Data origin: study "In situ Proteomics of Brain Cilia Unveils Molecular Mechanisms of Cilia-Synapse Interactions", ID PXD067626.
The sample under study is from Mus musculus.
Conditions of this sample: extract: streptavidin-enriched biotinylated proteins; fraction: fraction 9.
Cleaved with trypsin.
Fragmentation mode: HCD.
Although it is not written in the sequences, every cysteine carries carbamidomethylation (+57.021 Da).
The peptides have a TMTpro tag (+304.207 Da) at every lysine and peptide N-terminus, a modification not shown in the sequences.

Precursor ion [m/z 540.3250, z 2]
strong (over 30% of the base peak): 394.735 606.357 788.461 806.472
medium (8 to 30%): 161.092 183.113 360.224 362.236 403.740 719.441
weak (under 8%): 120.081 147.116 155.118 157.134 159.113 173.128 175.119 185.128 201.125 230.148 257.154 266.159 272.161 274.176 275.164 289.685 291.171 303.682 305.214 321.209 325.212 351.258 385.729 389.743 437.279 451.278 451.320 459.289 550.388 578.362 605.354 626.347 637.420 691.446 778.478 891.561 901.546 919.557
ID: GPFLSLAA [high, 99%]
PTMs: only the fixed ones
Explained intensity: 75%
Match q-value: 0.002
Organism: Mus musculus
Order not shown by the fragments: none
Peak identities: 161.092 (y2+), 274.176 (y3+), 362.236 (b1+), 459.289 (b2+), 606.357 (b3+), 719.441 (b4+), 806.472 (b5+), 919.557 (b6+), 788.461 (b5-H2O+), 901.546 (b6-H2O+), 578.362 (a3+), 691.446 (a4+), 778.478 (a5+), 891.561 (a6+), 157.134 (int. LA-CO), 173.128 (int. LS-CO), 183.113 (int. LS-H2O), 185.128 (int. LA), 201.125 (int. LS), 272.161 (int. SLA), 120.081 (Imm-F), 305.214 (whole tag)